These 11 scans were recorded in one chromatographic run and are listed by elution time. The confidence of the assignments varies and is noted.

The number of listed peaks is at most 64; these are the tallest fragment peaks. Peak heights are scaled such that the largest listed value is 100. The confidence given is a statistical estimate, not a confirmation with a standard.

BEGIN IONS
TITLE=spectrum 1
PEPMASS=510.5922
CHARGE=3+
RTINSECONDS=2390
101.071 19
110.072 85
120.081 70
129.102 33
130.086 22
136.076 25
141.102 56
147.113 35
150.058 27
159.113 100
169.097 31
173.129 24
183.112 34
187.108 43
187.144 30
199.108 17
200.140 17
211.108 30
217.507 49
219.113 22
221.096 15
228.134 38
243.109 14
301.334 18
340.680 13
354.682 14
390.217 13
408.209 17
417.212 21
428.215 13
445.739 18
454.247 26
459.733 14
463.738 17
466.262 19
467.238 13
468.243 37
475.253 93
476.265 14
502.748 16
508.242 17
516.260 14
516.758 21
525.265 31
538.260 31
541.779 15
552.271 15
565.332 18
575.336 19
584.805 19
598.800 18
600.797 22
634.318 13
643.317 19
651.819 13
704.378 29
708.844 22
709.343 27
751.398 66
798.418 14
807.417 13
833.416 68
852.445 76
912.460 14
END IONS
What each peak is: imm. Q (101.071) | imm. H (110.072) | imm. F (120.081) | y1 (150.058) | a2 (200.140) | b2-NH3 (211.108) | y2 (221.096) | b2 (228.134) | y9(2+) (538.260) | y11(2+) (651.819) | y12(2+) (708.844) | y12(2+)+i (709.343)
Proposed peptide: LNQVARQQSHFAM
ID confidence: highly likely
Precursor error: -1.4 ppm | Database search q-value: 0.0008 | Peptide ends: one end was not made by the enzyme

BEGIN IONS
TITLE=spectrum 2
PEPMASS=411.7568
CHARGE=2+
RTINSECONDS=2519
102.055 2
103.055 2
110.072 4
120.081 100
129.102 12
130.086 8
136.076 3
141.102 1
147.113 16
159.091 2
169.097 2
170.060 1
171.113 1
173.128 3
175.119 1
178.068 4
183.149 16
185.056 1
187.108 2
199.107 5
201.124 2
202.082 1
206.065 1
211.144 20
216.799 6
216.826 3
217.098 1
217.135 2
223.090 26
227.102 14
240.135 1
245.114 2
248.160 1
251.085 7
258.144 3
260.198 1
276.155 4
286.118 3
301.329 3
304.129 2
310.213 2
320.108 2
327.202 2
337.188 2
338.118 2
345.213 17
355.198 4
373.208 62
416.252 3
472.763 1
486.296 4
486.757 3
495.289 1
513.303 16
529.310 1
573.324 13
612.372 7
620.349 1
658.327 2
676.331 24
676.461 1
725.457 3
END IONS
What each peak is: y1-H2O (129.102) | y1-NH3 (130.086) | y1 (147.113) | a2 (183.149) | b2 (211.144) | y2 (248.160) | b3 (310.213) | y3-H2O (327.202) | y3 (345.213) | y4 (416.252) | y5-H2O (495.289) | y5 (513.303) | y6 (612.372) | y7 (725.457)
Proposed peptide: PLVPAPTK
ID confidence: almost certain
Precursor error: -2.5 ppm | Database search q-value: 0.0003 | Peptide ends: one end was not made by the enzyme

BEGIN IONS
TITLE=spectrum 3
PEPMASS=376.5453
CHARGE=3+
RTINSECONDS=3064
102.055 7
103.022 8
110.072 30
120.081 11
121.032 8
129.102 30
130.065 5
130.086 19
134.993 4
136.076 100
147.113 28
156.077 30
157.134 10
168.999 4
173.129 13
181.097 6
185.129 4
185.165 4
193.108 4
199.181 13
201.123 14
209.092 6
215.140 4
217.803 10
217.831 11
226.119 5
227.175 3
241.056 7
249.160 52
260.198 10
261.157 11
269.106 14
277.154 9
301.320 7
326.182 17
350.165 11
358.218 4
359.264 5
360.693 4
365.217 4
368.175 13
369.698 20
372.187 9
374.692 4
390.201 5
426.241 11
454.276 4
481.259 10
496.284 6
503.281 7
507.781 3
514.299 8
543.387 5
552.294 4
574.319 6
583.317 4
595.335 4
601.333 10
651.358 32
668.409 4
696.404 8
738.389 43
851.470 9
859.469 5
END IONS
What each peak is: imm. E (102.055) | imm. H (110.072) | y1-H2O (129.102) | y1-NH3 (130.086) | y1 (147.113) | y2 (261.157) | b2 (269.106) | b3-H2O (350.165) | b3 (368.175) | y3-H2O (372.187) | y3 (390.201) | b4 (481.259) | y4 (503.281) | b5 (552.294) | y5 (574.319)
Proposed peptide: HMVLAALENK isolated at M+2
ID confidence: highly likely
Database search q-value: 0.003

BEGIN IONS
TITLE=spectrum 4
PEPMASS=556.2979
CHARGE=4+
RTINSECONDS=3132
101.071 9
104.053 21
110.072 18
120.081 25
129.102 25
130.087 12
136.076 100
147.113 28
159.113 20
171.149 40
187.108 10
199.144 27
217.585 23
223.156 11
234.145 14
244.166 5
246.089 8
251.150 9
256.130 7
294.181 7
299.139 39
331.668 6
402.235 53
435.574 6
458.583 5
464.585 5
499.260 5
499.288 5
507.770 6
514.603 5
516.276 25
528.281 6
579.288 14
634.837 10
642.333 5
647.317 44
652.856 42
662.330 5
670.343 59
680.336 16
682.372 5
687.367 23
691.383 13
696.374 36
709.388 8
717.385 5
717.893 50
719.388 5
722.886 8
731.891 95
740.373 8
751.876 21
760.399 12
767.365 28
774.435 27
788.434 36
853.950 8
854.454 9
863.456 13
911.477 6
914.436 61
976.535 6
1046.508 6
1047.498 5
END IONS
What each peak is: imm. M (104.053) | y1-H2O (129.102) | y1-NH3 (130.087) | y1 (147.113) | y2 (234.145) | int. MN (246.089) | int. PAS (256.130) | y4 (402.235) | b12(3+) (435.574) | b13(3+) (464.585) | y5 (516.276) | y6 (647.317) | b12(2+) (652.856) | b13-H2O(2+) (687.367) | b13(2+) (696.374) | b14-H2O(2+) (722.886) | b14(2+) (731.891) | y7 (760.399) | b15(2+) (788.434) | b16(2+) (853.950) | b16(2+)+i (854.454)
Proposed peptide: PSNPIRRPISADSAIMNPASK
ID confidence: highly likely
Precursor error: -0.6 ppm | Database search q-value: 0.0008 | Peptide ends: one end was not made by the enzyme

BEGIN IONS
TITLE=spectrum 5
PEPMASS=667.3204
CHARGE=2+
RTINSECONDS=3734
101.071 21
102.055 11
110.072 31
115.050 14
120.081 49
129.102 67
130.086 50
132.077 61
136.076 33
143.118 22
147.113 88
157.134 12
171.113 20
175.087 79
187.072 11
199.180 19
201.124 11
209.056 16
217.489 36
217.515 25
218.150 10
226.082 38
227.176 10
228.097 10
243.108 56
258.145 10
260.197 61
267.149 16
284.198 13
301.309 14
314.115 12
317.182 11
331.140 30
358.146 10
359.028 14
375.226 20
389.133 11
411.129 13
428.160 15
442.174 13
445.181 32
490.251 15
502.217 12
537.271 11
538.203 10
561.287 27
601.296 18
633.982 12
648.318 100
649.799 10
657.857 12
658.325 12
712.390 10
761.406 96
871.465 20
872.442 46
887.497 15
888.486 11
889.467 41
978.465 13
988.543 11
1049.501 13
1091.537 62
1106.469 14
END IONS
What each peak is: imm. Q (101.071) | y1-H2O (129.102) | y1-NH3 (130.086) | y1 (147.113) | int. AD (187.072) | int. LS (201.124) | b2-NH3 (226.082) | b2 (243.108) | y2 (260.197) | int. QW[Oxidation] (331.140) | y3 (375.226) | int. SADD (389.133) | b3-NH3 (428.160) | b3 (445.181) | y4 (490.251) | y9-H2O(2+) (537.271) | y5 (561.287) | y10-H2O(2+) (601.296) | y6 (648.318) | parent-H2O(2+) (658.325) | y7 (761.406) | y8-NH3 (872.442) | y8 (889.467) | y9 (1091.537)
Proposed peptide: NQW[Oxidation]QLSADDLK
ID confidence: highly likely
Precursor error: -3.6 ppm | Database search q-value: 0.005

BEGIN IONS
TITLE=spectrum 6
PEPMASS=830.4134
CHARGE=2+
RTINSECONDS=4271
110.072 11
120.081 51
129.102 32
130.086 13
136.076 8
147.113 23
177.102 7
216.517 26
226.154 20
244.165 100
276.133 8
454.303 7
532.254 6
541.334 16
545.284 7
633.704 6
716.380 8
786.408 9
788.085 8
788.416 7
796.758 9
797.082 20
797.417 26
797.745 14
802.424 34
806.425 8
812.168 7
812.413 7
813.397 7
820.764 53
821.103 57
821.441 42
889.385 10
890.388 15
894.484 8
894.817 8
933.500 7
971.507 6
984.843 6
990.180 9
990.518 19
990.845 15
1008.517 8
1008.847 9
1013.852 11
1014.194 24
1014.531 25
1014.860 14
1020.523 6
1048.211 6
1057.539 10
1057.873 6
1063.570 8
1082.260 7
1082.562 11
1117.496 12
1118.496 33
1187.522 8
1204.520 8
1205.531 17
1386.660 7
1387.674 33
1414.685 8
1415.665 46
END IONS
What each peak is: imm. F (120.081) | y1-H2O (129.102) | y1-NH3 (130.086) | imm. Y (136.076) | y1 (147.113) | y2-H2O (226.154) | y2 (244.165) | y4 (454.303) | y5 (541.334) | b7 (889.385) | b7+i (890.388) | b9 (1117.496) | b9+i (1118.496) | b10 (1204.520) | b10+i (1205.531)
Proposed peptide: YRSFYGDLDSPLPK isolated at M+2
ID confidence: more likely than not

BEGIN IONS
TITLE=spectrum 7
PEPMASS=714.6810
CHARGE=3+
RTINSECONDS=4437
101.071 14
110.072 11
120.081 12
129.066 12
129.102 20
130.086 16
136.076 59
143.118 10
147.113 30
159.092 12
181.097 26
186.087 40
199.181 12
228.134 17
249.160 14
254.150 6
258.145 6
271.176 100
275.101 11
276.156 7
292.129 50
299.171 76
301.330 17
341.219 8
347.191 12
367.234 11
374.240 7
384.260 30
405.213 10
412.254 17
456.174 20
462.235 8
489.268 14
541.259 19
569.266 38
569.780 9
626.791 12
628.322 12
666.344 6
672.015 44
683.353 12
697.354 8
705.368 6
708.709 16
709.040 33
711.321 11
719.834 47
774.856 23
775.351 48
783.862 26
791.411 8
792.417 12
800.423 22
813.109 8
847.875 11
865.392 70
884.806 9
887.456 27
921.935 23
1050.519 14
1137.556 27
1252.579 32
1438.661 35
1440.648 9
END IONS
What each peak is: a2 (101.071) | b2 (129.066) | y1-H2O (129.102) | y1-NH3 (130.086) | imm. Y (136.076) | y1 (147.113) | imm. W (159.092) | b3 (186.087) | int. GGL (228.134) | y2-H2O (258.145) | a4 (271.176) | y2 (276.156) | int. YQ (292.129) | b4 (299.171) | int. GGLI (341.219) | y3 (347.191) | a5 (384.260) | int. IYQ (405.213) | b5 (412.254) | y11(2+) (626.791) | y12-NH3(2+) (711.321) | y12(2+) (719.834) | y13-H2O(2+) (774.856) | y13-NH3(2+) (775.351) | y13(2+) (783.862) | y7 (800.423) | y14(2+) (865.392) | y8 (887.456) | y15(2+) (921.935) | y9 (1050.519) | y10 (1137.556) | y11 (1252.579) | b13 (1438.661)
Proposed peptide: AGGLIYQWDSYSPRAEAEK isolated at M+1
ID confidence: almost certain
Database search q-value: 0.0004

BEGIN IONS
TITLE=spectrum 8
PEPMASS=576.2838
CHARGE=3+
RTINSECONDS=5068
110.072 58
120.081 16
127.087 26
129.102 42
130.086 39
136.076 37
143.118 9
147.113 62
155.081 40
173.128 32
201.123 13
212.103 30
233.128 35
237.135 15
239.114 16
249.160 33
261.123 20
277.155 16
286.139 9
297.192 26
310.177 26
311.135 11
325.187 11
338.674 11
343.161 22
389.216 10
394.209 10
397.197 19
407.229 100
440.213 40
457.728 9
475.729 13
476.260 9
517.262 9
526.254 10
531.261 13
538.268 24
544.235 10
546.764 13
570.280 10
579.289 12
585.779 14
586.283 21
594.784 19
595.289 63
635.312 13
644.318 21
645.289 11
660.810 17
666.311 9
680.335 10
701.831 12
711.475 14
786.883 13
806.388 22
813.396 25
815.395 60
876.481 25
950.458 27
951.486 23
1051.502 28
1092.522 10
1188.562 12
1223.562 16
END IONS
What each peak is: imm. H (110.072) | imm. F (120.081) | a2 (127.087) | y1-H2O (129.102) | y1-NH3 (130.086) | imm. Y (136.076) | y1 (147.113) | b2 (155.081) | b3 (212.103) | int. VH (237.135) | int. HT (239.114) | y4-NH3(2+) (261.123) | int. GID (286.139) | a4 (297.192) | y2 (310.177) | b4 (325.187) | b7(2+) (338.674) | int. GGID (343.161) | y3-H2O (389.216) | y3 (407.229) | b5 (440.213) | b9(2+) (457.728) | y7(2+) (475.729) | y8(2+) (526.254) | b10(2+) (531.261) | y4 (538.268) | int. HFQM (544.235) | parent-H2O(3+) (570.280) | y9-H2O(2+) (585.779) | b11-H2O(2+) (586.283) | y9(2+) (594.784) | b11(2+) (595.289) | y10-H2O(2+) (635.312) | y10(2+) (644.318) | b12(2+) (660.810) | y11(2+) (701.831) | y13(2+) (786.883) | y14-H2O(2+) (806.388) | y6 (813.396) | y14(2+) (815.395) | y7 (950.458) | y8 (1051.502) | y9 (1188.562)
Proposed peptide: PGGIDVHTHFQMPYK
ID confidence: almost certain
Precursor error: -0.1 ppm | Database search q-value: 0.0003 | Peptide ends: one end was not made by the enzyme

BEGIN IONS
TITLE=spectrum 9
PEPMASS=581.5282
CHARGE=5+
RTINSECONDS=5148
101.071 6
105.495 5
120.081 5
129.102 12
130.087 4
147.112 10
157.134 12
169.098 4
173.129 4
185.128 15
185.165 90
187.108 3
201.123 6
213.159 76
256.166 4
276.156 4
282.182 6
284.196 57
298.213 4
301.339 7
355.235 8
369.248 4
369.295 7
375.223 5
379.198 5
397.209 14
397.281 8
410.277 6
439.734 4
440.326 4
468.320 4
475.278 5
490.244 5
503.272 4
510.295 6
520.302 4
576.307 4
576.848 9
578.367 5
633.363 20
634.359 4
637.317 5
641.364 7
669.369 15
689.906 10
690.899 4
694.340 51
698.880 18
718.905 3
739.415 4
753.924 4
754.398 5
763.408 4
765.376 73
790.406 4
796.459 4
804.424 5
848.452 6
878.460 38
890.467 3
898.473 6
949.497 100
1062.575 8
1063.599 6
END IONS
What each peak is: imm. Q (101.071) | y1-H2O (129.102) | y1-NH3 (130.087) | y1 (147.112) | y2-NH3 (201.123) | b4 (410.277) | y9(2+) (520.302) | y10(2+) (576.848) | b6 (578.367) | b12(2+) (633.363) | y11(2+) (641.364) | b13(2+) (689.906) | y12(2+) (698.880) | b14(2+) (753.924) | y13-NH3(2+) (754.398)
Proposed peptide: KPALPALSRTTELQDELSHLRSQIAK isolated at M+1
ID confidence: highly likely
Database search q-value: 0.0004

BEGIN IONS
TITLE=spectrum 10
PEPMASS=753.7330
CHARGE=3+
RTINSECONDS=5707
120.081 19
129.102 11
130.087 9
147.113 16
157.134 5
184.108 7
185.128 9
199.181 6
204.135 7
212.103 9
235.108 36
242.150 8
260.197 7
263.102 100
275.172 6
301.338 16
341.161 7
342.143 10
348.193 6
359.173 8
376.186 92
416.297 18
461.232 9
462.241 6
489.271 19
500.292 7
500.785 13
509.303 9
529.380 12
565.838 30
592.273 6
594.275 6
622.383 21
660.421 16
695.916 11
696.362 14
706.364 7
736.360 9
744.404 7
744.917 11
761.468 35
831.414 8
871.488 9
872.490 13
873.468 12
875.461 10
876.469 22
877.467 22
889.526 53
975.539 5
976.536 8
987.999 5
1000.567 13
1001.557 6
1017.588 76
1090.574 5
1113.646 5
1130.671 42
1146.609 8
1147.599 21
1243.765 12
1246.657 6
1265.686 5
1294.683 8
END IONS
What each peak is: imm. F (120.081) | a2 (129.102) | y1-NH3 (130.087) | y1 (147.113) | y13-NH3(2+) (706.364) | y16(2+) (873.468) | y11-H2O (1146.609) | b11-H2O (1147.599) | y12 (1265.686)
Proposed peptide: VGNELGFLYTASGPLVRSSYK isolated at M+1
ID confidence: about even

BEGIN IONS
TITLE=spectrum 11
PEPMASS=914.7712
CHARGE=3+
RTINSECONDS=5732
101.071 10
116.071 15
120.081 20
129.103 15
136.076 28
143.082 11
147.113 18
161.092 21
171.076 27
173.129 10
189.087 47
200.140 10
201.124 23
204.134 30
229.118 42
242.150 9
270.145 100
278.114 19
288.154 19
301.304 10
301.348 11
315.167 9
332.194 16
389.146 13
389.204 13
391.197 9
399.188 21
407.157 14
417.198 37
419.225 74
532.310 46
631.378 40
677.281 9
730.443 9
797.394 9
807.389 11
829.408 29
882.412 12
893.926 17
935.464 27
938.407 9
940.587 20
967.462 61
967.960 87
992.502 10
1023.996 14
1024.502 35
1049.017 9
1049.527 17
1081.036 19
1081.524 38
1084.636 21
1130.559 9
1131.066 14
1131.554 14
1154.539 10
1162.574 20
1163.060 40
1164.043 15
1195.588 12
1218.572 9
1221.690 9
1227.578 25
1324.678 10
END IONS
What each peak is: imm. Q (101.071) | imm. F (120.081) | y1-H2O (129.103) | imm. Y (136.076) | y1 (147.113) | a2 (161.092) | b2-H2O (171.076) | int. TV-CO (173.129) | b2 (189.087) | int. TV (201.124) | y2 (204.134) | int. VE (229.118) | b3-H2O (270.145) | int. YN (278.114) | b3 (288.154) | y3-NH3 (315.167) | y3 (332.194) | int. EYN-H2O (389.146) | a4 (389.204) | int. YNI (391.197) | b4-H2O (399.188) | int. EYN (407.157) | b4 (417.198) | y4 (419.225) | y5 (532.310) | y6 (631.378) | b6-NH3 (677.281) | y7 (730.443) | b7 (807.389) | y16(2+) (829.408) | y17(2+) (893.926) | y18-CH4SO(2+) (935.464) | y9 (940.587) | y18(2+) (967.462) | y18(2+)+i (967.960) | y19(2+) (1023.996) | y19(2+)+i (1024.502) | y11 (1084.636) | y22-NH3(2+) (1218.572) | y12 (1221.690)
Proposed peptide: STVEYNIFEGM[Oxidation]ECHGSPLVVISQGK isolated at M+2
ID confidence: highly likely
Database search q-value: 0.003

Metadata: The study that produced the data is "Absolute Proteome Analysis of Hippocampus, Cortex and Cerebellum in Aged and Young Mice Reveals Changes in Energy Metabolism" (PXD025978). The sample derives from Mus musculus. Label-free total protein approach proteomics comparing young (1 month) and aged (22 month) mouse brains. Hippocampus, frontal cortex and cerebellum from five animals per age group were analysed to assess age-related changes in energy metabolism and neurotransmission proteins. Sample details: strain: C57BL/10J; extract: SDS lysate, MED FASP LysC and trypsin digest. Digested with trypsin. Acquisition details: instrument Q Exactive HF, fragmentation HCD.